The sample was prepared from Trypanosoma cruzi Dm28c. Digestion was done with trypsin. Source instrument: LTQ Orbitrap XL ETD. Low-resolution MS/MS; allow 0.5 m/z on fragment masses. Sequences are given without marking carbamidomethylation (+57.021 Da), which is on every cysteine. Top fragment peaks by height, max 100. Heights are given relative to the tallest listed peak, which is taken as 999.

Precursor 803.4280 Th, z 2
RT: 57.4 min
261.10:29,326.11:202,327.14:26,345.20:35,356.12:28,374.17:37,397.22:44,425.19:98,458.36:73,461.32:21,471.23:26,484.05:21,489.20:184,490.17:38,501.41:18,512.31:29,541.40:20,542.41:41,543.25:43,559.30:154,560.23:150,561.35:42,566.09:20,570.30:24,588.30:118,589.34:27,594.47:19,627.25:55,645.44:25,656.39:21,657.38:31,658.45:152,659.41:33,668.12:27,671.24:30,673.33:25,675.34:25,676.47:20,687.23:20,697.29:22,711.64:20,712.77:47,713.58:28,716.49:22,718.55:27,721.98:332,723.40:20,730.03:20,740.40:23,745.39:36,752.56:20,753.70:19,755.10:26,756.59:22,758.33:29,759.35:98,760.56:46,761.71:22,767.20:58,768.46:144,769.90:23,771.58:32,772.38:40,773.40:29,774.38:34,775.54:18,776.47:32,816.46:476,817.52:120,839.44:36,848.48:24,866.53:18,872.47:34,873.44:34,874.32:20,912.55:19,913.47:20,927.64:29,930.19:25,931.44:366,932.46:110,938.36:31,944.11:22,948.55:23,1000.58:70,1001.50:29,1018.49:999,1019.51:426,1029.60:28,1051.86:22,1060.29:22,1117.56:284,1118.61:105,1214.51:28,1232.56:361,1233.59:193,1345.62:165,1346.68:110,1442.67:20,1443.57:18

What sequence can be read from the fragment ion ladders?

The neutral mass is 1604.841 Da for the 2+ precursor at m/z 803.4280.

y-ion ladder, read starting at the C-terminus, from H2O plus a proton (19.018):
y 345.20: +326.18 = a mass that would fit Y + Y
y 458.36: +113.16 = L/I
y 559.30: +100.94 = T
y 658.45: +99.15 = V
y 759.35: +100.90 = T
y 816.46: +57.11 = G
y 931.44: +114.98 = D
y 1018.49: +87.05 = S
y 1117.56: +99.07 = V
y 1232.56: +115.00 = D
y 1345.62: +113.06 = L/I
Step from the final y ion to the whole peptide (MH+): 260.23 = a gap that may be E + M, or F + L/I, or L/I + M(+15.99), or P + Y (this step gives no order)

Series: b; read from: N-terminus; start: a proton (1.007):
b2 261.10: +260.09 = a gap that may be E + M, or F + L/I, or L/I + M(+15.99), or P + Y (this step gives no order)
b3 374.17: +113.07 = L/I
b4 489.20: +115.03 = D
b5 588.30: +99.10 = V
b6 675.34: +87.04 = S

Partial sequence: <260.09>LDVSDGTVTL<326.18>. Mass does not tell L from I, so L stands for either.

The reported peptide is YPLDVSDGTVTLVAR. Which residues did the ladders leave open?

260.09 = YP (calculated 260.116)
326.18 = VAR (calculated 326.207)
Its calculated mass is 1604.841 Da, and the precursor gives 1604.841.

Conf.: 0.99
Labelled peaks:
  1018.49 y10+
  816.46 y8+
  1019.51 y10+ isotope
  931.44 y9+
  1232.56 y12+
  721.98 y14++
  1117.56 y11+
  1233.59 y12+ isotope
  489.20 b4+
  1345.62 y13+
  559.30 y5+
  658.45 y6+
  817.52 y8+ isotope
  588.30 b5+
  1346.68 y13+ isotope
  932.46 y9+ isotope
  1118.61 y11+ isotope
  759.35 y7+
  458.36 y4+
  1000.58 y10-H2O+
  772.38 b7-H2O+
  490.17 b4+ isotope
  374.17 b3+
  345.20 y3+
  659.41 y6+ isotope
  657.38 b6-H2O+
  261.10 b2+
  1214.51 y12-H2O+
  356.12 b3-H2O+
  589.34 b5+ isotope
  471.23 b4-H2O+
  673.33 y13++
  675.34 b6+
  570.30 b5-H2O+
  913.47 y9-H2O+